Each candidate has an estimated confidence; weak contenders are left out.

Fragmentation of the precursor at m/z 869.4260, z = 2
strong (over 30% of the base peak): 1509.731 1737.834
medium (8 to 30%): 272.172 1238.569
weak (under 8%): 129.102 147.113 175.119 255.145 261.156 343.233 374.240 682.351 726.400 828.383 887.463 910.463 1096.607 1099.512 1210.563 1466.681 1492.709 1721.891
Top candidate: IDPLAERDTYYEPR
Confidence in the match: 90%
Chemical formula: C77H116N20O26
Calculated monoisotopic mass: 1736.8370 Da
Mass error: +0.3 ppm
Share of listed intensity explained: 90%
Bonds covered: 5 of 13
Peak identities:
- 1509.73: y12
- 1737.83: parent
- 272.17: y2
- 1466.68: b12
- 1492.71: y12-NH3
- 255.15: y2-NH3
- 828.38: y6
- 175.12: y1
- 682.35: internal PLAERD
- 1099.51: y8
- 910.46: b8

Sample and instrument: Sample source (organism): Nematostella vectensis. The peptides result from digestion with trypsin. The measurements were made on Q Exactive. Multiply charged fragments may be listed at their singly charged m/z, since the data were charge-deconvoluted.